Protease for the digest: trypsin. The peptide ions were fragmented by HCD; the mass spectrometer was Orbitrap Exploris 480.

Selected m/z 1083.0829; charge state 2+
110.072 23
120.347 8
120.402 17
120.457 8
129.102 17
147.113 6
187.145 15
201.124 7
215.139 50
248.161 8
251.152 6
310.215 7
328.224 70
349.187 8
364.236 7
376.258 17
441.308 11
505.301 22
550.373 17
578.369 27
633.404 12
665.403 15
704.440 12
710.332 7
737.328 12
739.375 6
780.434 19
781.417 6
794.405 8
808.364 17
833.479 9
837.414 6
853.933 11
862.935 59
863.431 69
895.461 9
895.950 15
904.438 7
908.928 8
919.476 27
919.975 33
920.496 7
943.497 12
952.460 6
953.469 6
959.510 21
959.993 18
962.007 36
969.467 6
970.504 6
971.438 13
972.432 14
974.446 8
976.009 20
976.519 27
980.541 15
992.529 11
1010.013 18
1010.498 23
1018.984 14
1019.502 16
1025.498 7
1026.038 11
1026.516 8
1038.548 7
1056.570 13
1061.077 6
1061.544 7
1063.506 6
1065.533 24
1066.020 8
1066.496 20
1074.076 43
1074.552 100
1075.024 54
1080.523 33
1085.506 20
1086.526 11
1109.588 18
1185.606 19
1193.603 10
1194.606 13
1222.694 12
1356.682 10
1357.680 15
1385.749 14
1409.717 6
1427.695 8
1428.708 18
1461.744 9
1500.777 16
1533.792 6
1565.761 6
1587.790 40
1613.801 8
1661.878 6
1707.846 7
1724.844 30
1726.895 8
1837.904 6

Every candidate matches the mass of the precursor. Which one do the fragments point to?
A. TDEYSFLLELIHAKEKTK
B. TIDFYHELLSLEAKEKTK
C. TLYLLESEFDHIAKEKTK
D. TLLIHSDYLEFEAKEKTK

D
b and y ions matched: 11 for A, 14 for B, 12 for C and 31 for D.

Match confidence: very high, 99%
Labelled peaks:
Imm-H: 110.072
y1-H2O: 129.102
y1: 147.113
a2: 187.145
b2: 215.139
y2: 248.161
int(IH): 251.152
b3-H2O: 310.215
b3: 328.224
int(LIH): 364.236
y3: 376.258
b4: 441.308
y4: 505.301
a5: 550.373
b5: 578.369
y5: 633.404
b6: 665.403
y6: 704.440
b7: 780.434
y13++: 794.405
y7: 833.479
y14-H2O++: 853.933
y14++: 862.935
y14++ 13C: 863.431
b15++: 895.461
y15++: 919.476
y15++ 13C: 919.975
b8: 943.497
b16++: 959.510
y16++: 976.009
y16++ 13C: 976.519
y8: 980.541
b17++: 1010.013
b9-H2O: 1038.548
b9: 1056.570
parent-H2O++: 1074.076
parent-NH3++: 1074.552
y9: 1109.588
b10: 1185.606
y10: 1222.694
y11: 1385.749
b12: 1461.744
y12: 1500.777
y13: 1587.790
y14-NH3: 1707.846
y14: 1724.844
y15: 1837.904